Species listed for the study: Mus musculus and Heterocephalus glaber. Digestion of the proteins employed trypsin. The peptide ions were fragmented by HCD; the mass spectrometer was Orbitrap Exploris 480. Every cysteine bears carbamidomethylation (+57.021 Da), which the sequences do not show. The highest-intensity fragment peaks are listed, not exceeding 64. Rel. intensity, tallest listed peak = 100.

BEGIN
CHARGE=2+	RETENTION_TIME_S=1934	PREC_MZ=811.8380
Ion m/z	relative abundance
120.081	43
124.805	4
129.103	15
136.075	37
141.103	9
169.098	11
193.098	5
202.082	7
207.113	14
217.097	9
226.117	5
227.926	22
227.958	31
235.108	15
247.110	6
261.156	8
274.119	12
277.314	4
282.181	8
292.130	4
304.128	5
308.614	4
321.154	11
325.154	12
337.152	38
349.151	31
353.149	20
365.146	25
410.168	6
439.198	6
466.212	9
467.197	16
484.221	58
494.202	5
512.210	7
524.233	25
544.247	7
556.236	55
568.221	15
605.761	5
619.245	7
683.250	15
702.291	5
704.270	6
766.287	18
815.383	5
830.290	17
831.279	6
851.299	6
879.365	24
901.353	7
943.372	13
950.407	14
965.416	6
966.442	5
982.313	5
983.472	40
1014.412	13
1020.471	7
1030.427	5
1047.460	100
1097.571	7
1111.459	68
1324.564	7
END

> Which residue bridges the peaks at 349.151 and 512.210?
Observed 163.059, residue mass 163.063, matched to tyrosine (Y).

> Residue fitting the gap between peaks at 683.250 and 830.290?
The gap is 147.040, which matches methionine (M) with oxidation, residue mass 147.035.

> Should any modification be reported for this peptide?
Yes, the peptide has oxidation on M9 and oxidation on M12.

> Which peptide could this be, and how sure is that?
FSGGYPALM[Oxidation]DCM[Oxidation]NK
Est. probability: 99%

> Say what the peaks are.
1047.460 [y(9)-CH4SO], 1111.459 [y(9)], 484.221 [a(5)], 556.236 [y(9)^2+], 120.081 [immonium F], 136.075 [immonium Y], 349.151 [b(4)], 365.146 [internal-SGGY], 524.233 [y(9)-CH4SO^2+], 766.287 [y(6)-CH4SO], 830.290 [y(6)], 683.250 [y(5)], 129.103 [y(1)-H2O], 568.221 [y(4)], 235.108 [b(2)], 207.113 [a(2)], 950.407 [y(8)-CH4SO], 1014.412 [y(8)], 943.372 [y(7)], 274.119 [b(3)-H2O], 321.154 [a(4)], 217.097 [b(2)-H2O], 261.156 [y(2)], 282.181 [internal-PAL], 512.210 [b(5)], 544.247 [internal-PALM[Oxidation]D], 1324.564 [y(12)-CH4SO], 202.082 [internal-SGG], 494.202 [b(5)-H2O], 292.130 [b(3)]

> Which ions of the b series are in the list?
b2, b3, b4 and b5.